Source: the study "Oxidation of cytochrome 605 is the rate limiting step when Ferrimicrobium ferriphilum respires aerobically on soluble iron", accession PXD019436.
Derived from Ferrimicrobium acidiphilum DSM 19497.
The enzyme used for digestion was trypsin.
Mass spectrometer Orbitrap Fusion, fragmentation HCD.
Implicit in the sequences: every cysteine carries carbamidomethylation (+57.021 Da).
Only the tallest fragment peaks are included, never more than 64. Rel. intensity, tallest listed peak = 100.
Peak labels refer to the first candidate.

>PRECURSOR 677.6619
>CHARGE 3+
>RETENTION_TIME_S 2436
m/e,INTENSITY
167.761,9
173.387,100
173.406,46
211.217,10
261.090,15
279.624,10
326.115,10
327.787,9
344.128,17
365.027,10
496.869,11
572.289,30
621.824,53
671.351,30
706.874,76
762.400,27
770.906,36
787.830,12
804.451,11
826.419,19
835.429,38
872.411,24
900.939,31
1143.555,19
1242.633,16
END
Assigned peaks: y8 = 872.411, y11 +SAI = 1143.555, y11^2 = 572.289, y12 +V = 1242.633, y12^2 = 621.824, y13^2 +V = 671.351, y14^2 +A = 706.874, y15^2 +Q = 770.906, y16^2 +E = 835.429, y17^2 +M = 900.939, y15-17^2 = 762.400, y16-18^2 = 826.419, b3-18 = 344.128, internal ME = 261.090
Top hit: ETMEQAVVSAISHDASEVK
Estimated probability: 90%
Next best: none found
Modified residues: none
Formula: C84H139N23O33S
Precursor mass error: +0.6 ppm
Explained intensity: 64%
Taxon: Ferrimicrobium acidiphilum
Cleavage: one end was not made by the enzyme
Stretches of unproven order: E1-T2, S9-I11, S12-K19